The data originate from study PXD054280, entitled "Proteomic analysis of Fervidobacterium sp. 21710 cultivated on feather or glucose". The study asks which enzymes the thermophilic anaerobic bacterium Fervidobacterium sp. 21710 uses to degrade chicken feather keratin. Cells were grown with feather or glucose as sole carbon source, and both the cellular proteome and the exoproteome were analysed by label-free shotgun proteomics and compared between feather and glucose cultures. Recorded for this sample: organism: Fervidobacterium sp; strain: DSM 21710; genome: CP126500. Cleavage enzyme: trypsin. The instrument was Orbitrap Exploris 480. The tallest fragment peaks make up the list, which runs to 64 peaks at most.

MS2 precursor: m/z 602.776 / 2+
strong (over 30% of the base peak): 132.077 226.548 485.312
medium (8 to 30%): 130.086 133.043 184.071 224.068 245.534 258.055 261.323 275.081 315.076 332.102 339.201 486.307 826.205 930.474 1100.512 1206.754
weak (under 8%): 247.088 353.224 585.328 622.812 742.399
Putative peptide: NC(cam)GMQEPLQK - 85%
Molecular formula: C48H81N15O17S2
Calculated mass: 1203.5376 Da
Intensity explained: 42%
Backbone bonds with an ion: 4 of 9
Neutral mass: 1203.537 Da
Ions assigned: y1-17 (130.086), imm C(cam) (133.043), a2 (247.088), b2-17 (258.055), b2 (275.081), b3-17 (315.076), b3 (332.102), PLQ internal (339.201), y4 (485.312), y6 (742.399), y8 (930.474)